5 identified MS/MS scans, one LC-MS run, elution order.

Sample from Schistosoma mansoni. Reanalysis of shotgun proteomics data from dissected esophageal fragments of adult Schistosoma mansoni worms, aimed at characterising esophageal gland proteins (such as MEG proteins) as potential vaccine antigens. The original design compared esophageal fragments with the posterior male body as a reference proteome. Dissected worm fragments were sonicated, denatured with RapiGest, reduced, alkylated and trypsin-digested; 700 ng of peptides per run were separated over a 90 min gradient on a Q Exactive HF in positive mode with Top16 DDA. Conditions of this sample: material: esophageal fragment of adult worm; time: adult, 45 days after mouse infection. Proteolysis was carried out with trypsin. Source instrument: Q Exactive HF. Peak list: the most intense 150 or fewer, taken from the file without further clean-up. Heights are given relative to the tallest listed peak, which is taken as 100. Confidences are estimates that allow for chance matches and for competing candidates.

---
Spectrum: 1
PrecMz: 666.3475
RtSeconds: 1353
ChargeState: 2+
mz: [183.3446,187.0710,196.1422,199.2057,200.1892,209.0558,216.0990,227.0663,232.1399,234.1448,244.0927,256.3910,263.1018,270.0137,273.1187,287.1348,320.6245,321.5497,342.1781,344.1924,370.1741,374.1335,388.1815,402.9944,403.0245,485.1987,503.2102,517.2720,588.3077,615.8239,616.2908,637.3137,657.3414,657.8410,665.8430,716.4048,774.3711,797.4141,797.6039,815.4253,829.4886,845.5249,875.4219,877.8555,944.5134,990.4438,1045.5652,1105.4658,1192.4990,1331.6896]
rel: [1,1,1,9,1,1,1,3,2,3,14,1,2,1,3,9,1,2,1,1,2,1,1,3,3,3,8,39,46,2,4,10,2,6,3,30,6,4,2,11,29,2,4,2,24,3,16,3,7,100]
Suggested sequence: TGQTDLKAPTSGR
Assignment confidence: 0.99
Precursor error: -2.7 ppm
Identified fragments: 232.1399 -> y2 | 517.2720 -> y5 | 588.3077 -> y6 | 716.4048 -> y7 | 829.4886 -> y8 | 944.5134 -> y9 | 1045.5652 -> y10 | 615.8239 -> y12(2+) | 287.1348 -> b3 | 388.1815 -> b4 | 503.2102 -> b5 | 616.2908 -> b6 | 815.4253 -> b8 | 370.1741 -> b4-18 | 485.1987 -> b5-18 | 797.4141 -> b8-18 | 657.3414 -> precursor-18(2+) | 657.8410 -> precursor-17(2+) | 1331.6896 -> precursor
Another precursor seems to contribute: DQFDANDSDDTHSTSQSK, 3+, precursor 666.60. Ions: 234.1448 -> y2 | 244.0927 -> b2 | 637.3137 -> y6 | 774.3711 -> y7 | 875.4219 -> y8 | 990.4438 -> y9 | 1192.4990 -> y11

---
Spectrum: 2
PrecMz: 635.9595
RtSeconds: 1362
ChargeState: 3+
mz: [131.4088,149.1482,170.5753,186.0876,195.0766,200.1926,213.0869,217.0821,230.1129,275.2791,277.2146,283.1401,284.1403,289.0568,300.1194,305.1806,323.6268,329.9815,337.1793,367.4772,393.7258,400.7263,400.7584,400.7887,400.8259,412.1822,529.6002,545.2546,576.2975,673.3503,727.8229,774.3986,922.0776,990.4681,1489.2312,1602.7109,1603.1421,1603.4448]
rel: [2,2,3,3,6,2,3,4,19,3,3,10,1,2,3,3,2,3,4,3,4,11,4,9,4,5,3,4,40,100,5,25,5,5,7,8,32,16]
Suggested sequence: TQSSPGQETSETPPSSTGK
Assignment confidence: 0.90
Precursor error: -1.7 ppm
Identified fragments: 305.1806 -> y3 | 576.2975 -> y6 | 673.3503 -> y7 | 337.1793 -> y7(2+) | 774.3986 -> y8 | 990.4681 -> y10 | 230.1129 -> b2 | 213.0869 -> b2-17 | 300.1194 -> b3-17 | 186.0876 -> int(GQ) | 217.0821 -> int(SE) | 283.1401 -> int(PGQ) | 412.1822 -> int(PGQE) | 284.1403 -> int(PGQ) isotope

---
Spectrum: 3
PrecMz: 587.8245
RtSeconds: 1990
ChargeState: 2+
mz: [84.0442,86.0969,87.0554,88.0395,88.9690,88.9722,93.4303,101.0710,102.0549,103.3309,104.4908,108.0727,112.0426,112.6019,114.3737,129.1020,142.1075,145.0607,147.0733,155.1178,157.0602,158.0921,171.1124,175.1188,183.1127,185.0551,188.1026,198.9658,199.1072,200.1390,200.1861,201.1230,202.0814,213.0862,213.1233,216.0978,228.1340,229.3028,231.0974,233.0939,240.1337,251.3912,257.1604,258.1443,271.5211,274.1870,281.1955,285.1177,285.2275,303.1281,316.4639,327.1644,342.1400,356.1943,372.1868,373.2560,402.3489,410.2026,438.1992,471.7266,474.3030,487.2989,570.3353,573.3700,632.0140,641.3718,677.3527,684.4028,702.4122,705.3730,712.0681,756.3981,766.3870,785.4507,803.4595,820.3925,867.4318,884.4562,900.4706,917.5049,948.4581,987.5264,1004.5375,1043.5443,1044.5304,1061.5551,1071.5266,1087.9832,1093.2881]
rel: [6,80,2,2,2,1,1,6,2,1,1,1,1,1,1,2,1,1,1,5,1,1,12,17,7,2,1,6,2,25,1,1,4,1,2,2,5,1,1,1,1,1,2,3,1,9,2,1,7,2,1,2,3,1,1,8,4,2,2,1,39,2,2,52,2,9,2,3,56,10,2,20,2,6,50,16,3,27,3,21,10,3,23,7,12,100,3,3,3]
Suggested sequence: IGSNTEVTVVR
Assignment confidence: 0.99
Precursor error: -0.8 ppm
Identified fragments: 175.1188 -> y1 | 274.1870 -> y2 | 373.2560 -> y3 | 474.3030 -> y4 | 573.3700 -> y5 | 702.4122 -> y6 | 803.4595 -> y7 | 917.5049 -> y8 | 1004.5375 -> y9 | 1061.5551 -> y10 | 171.1124 -> b2 | 258.1443 -> b3 | 372.1868 -> b4 | 158.0921 -> y1-17 | 257.1604 -> y2-17 | 684.4028 -> y6-18 | 785.4507 -> y7-18 | 900.4706 -> y8-17 | 1043.5443 -> y10-18 | 1044.5304 -> y10-17 | 240.1337 -> b3-18 | 145.0607 -> int(GS) | 183.1127 -> int(VT-18) | 188.1026 -> int(NT-28) | 201.1230 -> int(VT) | 202.0814 -> int(SN) | 213.0862 -> int(TE-18) | 216.0978 -> int(NT) | 231.0974 -> int(TE) | 285.1177 -> int(SNT-18) | 303.1281 -> int(SNT) | 84.0442 -> imm E-18 | 86.0969 -> imm L/I | 87.0554 -> imm N | 102.0549 -> imm E

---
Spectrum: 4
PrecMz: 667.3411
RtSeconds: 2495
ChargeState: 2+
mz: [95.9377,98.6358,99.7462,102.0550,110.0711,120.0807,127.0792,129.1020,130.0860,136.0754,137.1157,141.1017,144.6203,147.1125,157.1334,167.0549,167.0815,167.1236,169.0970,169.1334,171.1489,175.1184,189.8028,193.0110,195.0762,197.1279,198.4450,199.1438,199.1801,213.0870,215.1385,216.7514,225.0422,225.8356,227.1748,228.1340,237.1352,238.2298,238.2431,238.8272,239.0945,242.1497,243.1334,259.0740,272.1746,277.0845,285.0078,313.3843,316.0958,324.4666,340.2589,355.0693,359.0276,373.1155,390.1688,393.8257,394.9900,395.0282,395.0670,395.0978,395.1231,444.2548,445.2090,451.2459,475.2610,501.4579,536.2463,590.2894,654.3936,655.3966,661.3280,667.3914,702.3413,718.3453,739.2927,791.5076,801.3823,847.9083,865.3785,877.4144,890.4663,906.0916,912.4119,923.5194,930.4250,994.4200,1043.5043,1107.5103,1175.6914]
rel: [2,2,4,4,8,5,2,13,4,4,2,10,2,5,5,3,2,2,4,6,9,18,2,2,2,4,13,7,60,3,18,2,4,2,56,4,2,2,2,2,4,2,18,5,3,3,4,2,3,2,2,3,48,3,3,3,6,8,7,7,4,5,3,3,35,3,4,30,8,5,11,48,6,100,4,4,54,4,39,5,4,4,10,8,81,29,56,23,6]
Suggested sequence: LLLEM(ox)GADSNVR
Assignment confidence: 0.99
Precursor error: -2.3 ppm
Identified fragments: 175.1184 -> y1 | 475.2610 -> y4 | 590.2894 -> y5 | 661.3280 -> y6 | 718.3453 -> y7 | 865.3785 -> y8 | 994.4200 -> y9 | 1107.5103 -> y10 | 227.1748 -> b2 | 340.2589 -> b3 | 801.3823 -> y8-64 | 930.4250 -> y9-64 | 1043.5043 -> y10-64 | 199.1801 -> a2 | 215.1385 -> int(LE-28) | 243.1334 -> int(LE) | 259.0740 -> int(EM(ox)-18) | 277.0845 -> int(EM(ox)) | 390.1688 -> int(LEM(ox)) | 102.0550 -> imm E

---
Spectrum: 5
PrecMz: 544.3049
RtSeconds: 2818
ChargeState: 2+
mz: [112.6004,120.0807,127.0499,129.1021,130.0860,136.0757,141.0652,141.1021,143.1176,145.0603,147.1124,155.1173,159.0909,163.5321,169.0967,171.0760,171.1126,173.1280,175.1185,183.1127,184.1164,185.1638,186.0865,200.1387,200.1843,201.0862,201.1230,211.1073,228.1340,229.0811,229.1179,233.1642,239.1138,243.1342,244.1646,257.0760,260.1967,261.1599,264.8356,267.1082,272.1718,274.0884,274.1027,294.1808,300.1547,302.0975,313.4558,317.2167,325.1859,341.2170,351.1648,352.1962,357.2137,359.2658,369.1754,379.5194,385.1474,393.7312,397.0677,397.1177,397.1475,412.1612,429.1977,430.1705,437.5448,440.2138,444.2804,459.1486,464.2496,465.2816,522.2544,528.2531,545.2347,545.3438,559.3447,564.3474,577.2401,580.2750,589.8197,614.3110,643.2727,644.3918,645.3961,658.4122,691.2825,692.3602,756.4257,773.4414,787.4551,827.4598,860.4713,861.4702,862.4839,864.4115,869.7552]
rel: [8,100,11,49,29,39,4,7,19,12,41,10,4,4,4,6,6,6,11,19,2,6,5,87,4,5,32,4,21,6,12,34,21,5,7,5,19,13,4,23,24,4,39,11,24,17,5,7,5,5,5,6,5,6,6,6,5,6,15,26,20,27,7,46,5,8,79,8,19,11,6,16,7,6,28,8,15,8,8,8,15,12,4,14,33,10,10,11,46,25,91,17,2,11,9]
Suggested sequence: NLSESLPSLK
Assignment confidence: 0.98
Precursor error: +2.9 ppm
Identified fragments: 147.1124 -> y1 | 260.1967 -> y2 | 444.2804 -> y4 | 644.3918 -> y6 | 773.4414 -> y7 | 860.4713 -> y8 | 228.1340 -> b2 | 129.1021 -> y1-18 | 130.0860 -> y1-17 | 211.1073 -> b2-17 | 200.1387 -> a2 | 645.3961 -> y6 isotope | 861.4702 -> y8 isotope
Another precursor seems to contribute: HEYFNANLDM(ox)SFK, 3+, precursor 544.58. Ions: 267.1082 -> b2 | 294.1808 -> y2 | 430.1705 -> b3 | 577.2401 -> b4 | 643.2727 -> y5 | 691.2825 -> b5